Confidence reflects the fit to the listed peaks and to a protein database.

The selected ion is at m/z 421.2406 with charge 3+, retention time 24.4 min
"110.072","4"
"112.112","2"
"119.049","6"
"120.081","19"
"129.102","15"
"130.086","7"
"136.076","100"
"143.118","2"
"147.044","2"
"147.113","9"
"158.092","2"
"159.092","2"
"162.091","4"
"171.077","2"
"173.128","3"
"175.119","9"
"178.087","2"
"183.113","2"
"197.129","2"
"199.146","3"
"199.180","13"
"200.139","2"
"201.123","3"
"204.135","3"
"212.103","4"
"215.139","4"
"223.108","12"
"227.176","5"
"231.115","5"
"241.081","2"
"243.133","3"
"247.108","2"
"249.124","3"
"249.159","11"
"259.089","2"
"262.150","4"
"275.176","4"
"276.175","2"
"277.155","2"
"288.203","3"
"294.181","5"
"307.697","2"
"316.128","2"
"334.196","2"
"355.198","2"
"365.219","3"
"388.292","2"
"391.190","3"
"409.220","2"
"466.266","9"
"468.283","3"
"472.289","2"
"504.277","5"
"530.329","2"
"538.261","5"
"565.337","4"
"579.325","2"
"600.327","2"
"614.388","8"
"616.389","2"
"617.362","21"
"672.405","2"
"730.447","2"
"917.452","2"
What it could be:
1) YLEELPEKLK, probability 90%
Mods: none; Chemical formula: C59H96N12O18; Bonds covered: 4 of 9; Order taken from the database: Y1-L2, E3-L5, P6-E7, K8-L9
Annotated peaks:
m/z 147.113: y1+
m/z 388.292: y3+
m/z 614.388: y5+
m/z 307.697: y5++
m/z 277.155: b2+
m/z 129.102: y1-H2O+
m/z 130.086: y1-NH3+
m/z 249.159: a2+
m/z 355.198: int PEK
m/z 468.283: int LPEK
m/z 136.076: imm. Y

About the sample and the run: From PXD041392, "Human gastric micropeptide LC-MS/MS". Sample organism: Homo sapiens. Recorded for this sample: extract: 3-10 kDa ultrafiltration fraction. The digestion used trypsin. These are HCD spectra acquired on Orbitrap Fusion Lumos.